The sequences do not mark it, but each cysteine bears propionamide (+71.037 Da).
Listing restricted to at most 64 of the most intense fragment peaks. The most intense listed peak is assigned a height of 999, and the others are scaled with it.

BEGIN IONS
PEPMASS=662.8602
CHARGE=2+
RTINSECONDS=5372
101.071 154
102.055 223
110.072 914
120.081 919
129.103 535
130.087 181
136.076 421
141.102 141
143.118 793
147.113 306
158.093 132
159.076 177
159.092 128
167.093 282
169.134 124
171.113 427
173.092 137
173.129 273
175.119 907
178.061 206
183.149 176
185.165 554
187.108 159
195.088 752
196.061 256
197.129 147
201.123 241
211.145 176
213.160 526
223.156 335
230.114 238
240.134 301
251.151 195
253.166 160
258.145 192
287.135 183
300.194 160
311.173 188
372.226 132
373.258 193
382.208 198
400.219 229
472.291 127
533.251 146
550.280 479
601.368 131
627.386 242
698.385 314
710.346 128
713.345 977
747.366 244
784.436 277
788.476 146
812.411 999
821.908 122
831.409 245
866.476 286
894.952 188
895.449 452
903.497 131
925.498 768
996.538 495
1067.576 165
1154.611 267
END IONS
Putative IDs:
1. GISAALVYPFMR (0.99)
Modified residues: none
Calculated monoisotopic mass: 1323.7009 Da
Bonds covered: 8 of 11
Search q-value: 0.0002
Protein match: DENN domain-containing protein 2B (DENND2B, P78524)
Protein's organism: Homo sapiens
Measured neutral mass: 1323.706 Da
Interpreted peaks:
120.081  imm F
136.076  imm Y
143.118  a2+
158.093  y1-NH3+
159.076  int(SA)
171.113  b2+
173.129  int(IS-CO)
175.119  y1+
185.165  int(LV-CO)
201.123  int(IS)
213.160  int(LV)
230.114  int(SAA)
240.134  b3-H2O+
258.145  b3+
311.173  b4-H2O+
372.226  a5+
382.208  b5-H2O+
400.219  b5+
533.251  y4-NH3+
550.280  y4+
713.345  y5+
812.411  y6+
925.498  y7+
996.538  y8+
1067.576  y9+
1154.611  y10+

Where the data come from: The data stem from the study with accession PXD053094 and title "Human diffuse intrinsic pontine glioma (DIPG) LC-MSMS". The biological source of the sample is Homo sapiens. The sample: material: anti-Flag immunoprecipitate from whole-cell lysate; extract: Flag affinity pull-down, SDS-PAGE gel bands. Proteolysis was carried out with trypsin. Acquisition details: instrument Q Exactive HF, fragmentation HCD.